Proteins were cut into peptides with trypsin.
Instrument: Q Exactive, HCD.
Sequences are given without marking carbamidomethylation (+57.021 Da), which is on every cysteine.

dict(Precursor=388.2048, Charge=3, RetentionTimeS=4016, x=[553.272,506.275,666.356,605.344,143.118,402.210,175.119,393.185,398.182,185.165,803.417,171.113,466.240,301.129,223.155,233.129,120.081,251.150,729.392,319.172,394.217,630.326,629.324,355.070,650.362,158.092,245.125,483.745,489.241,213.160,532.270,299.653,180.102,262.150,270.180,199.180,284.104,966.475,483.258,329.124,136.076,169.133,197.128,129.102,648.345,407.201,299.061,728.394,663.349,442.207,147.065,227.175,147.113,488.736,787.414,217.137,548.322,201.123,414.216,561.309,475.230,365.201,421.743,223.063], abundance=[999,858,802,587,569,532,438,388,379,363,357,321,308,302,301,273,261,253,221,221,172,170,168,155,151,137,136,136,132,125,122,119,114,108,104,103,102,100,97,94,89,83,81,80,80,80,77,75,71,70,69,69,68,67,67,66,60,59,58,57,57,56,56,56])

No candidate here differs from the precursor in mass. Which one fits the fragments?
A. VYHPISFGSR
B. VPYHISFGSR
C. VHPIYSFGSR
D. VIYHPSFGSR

B fits best.

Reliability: 0.99
Identified fragments: y5 = 553.272, y6 = 666.356, y7++ = 402.210, y1 = 175.119, internal-PYH = 398.182, y7 = 803.417, y4 = 466.240, immonium F = 120.081, y3 = 319.172, y1-NH3 = 158.092, y2-NH3 = 245.125, y8++ = 483.745, y9++ = 532.270, y2 = 262.150, y8 = 966.475, immonium Y = 136.076, a2 = 169.133, b2 = 197.128, y6-H2O = 648.345, internal-YHI = 414.216, y8-NH3++ = 475.230